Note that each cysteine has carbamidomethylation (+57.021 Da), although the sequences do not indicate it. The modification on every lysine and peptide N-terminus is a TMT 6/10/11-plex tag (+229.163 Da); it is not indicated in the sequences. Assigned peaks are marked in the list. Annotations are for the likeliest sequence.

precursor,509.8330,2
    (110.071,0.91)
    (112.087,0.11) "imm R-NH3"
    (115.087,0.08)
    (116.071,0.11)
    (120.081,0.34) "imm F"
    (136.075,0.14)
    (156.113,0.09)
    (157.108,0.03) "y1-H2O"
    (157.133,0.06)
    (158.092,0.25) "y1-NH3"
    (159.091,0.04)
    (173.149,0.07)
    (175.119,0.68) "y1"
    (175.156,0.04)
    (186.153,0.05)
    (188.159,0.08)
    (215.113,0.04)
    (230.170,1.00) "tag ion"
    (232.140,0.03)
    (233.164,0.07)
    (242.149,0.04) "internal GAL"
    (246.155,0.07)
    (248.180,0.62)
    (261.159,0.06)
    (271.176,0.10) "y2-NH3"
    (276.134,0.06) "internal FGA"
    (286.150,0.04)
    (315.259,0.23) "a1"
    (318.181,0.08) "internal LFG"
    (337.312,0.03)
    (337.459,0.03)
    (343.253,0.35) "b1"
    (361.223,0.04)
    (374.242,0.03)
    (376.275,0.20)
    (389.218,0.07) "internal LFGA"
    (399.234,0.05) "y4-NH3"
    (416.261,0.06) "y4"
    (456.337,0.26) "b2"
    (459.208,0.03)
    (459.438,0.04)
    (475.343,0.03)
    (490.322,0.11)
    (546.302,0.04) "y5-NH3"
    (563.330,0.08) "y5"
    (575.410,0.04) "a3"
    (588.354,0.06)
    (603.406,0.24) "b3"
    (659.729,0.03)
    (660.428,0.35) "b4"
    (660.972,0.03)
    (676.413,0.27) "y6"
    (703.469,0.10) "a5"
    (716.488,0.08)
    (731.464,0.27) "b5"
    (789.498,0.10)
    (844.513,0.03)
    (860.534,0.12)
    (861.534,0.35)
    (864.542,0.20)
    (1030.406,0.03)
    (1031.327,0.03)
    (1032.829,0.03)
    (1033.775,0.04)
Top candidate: ILFGALR
Conf.: 0.99
Next best: n/a
Formula: C46[13C]4H84N11[15N]O10; Precursor error: -2.3 ppm; Share of listed intensity explained: 54%; Backbone bonds with an ion: 6 of 6; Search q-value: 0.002

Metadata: Taxonomy: Mus musculus. Conditions of this sample: material: primary lung fibroblasts; tmt channels: control, hypoosmotic, hyperosmotic, low temperature, high temperature (duplicates) mixed in one run. The protein sample was treated with trypsin for digestion. Peptides were fragmented with HCD and the spectra were recorded on Q Exactive.